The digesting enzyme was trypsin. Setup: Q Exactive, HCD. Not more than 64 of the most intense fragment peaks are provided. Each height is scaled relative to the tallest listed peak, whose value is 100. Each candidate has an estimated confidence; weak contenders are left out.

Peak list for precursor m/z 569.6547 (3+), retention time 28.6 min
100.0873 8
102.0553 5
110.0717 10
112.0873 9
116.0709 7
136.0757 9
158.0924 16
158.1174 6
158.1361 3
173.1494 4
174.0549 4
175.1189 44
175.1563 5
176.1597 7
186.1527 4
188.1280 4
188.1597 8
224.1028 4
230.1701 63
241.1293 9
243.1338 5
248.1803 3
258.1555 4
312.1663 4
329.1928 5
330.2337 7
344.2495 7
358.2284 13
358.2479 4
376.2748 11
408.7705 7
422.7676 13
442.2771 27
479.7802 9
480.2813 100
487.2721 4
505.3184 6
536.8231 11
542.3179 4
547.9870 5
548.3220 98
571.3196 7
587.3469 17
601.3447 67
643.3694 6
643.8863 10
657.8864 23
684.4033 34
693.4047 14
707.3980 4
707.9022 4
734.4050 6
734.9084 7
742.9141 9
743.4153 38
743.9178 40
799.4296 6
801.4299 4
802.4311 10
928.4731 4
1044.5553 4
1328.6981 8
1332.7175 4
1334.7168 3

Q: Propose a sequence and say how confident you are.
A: [+229.1629]-QK[+229.1629]EDLELAM[+15.9949]R [99%]

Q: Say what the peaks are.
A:
mz,ion
102.0553,imm E
112.0873,imm R-NH3
158.0924,y1-NH3
175.1189,y1
230.1701,cleaved tag
258.1555,y2-CH4SO
329.1928,y3-CH4SO
330.2337,a1
358.2284,b1
358.2479,b2(2+)
422.7676,b3(2+)
442.2771,y4-CH4SO
480.2813,b4(2+)
536.8231,b5(2+)
548.3220,precursor-CH4SO(3+)
571.3196,y5-CH4SO
601.3447,b6(2+)
657.8864,b7(2+)
684.4033,b8-H2O(2+)
693.4047,b8(2+)
799.4296,y7-CH4SO
928.4731,y8-CH4SO

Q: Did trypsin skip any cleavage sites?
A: Yes: after K2 (1 in all).

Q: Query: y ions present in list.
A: y1.

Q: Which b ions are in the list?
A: b1, b2, b3, b4, b5, b6, b7 and b8.